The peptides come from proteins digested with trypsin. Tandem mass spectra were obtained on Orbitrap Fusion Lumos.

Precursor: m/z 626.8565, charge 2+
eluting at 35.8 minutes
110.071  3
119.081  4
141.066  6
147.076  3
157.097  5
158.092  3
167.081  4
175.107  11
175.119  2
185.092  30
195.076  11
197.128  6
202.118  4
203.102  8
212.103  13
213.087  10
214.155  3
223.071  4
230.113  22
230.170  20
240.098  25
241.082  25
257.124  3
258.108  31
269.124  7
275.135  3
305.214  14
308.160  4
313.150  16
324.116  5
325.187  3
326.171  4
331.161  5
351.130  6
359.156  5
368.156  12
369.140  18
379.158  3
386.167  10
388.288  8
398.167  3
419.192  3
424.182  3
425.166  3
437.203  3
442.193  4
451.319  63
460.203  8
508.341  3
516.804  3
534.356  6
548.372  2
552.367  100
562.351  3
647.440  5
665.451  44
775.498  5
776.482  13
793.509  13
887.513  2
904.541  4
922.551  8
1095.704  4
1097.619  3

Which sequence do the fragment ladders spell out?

The precursor's neutral mass is 1251.698 Da, given m/z 626.8565 and charge 2+.

y-ion series, C-terminus onward, starting at 19.018 (water plus a proton):
y1 451.319: +432.301 = K(+304.21)
y2 552.367: +101.048 = T
y3 665.451: +113.084 = L/I
y4 793.509: +128.058 = Q
y5 922.551: +129.042 = E
Remainder from the last y ion to MH+: 330.15 = a stretch that the mass alone does not identify

b series, read from the N-terminus, beginning at a proton (1.007):
b2 203.102: +202.095 = a gap that fits A + M, or T + T (order open)
b3 331.161: +128.059 = Q
b4 460.203: +129.042 = E

Partial sequence: [202.095]QEQLTK[TMTpro]. Each L may be isoleucine.

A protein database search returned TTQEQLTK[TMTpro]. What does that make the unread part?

202.095 Da is TT, whose residues add up to 202.095.
Total: 1251.700 Da calculated, 1251.698 Da from the precursor.

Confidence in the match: 0.99
Peaks accounted for: a2 175.11 | b2-H2O 185.09 | TQ-CO internal 202.12 | b2 203.10 | TQ-H2O internal 212.10 | TQ internal 230.11 | QE-H2O internal 240.10 | QE internal 258.11 | cleaved tag 305.21 | b3-H2O 313.15 | b3 331.16 | TQE internal 359.16 | QEQ-H2O internal 368.16 | QEQ internal 386.17 | b4-H2O 442.19 | y1 451.32 | b4 460.20 | y6-H2O^2+ 516.80 | y2-H2O 534.36 | y2 552.37 | y3-H2O 647.44 | y3 665.45 | y4-H2O 775.50 | y4-NH3 776.48 | y4 793.51 | y5-H2O 904.54 | y5 922.55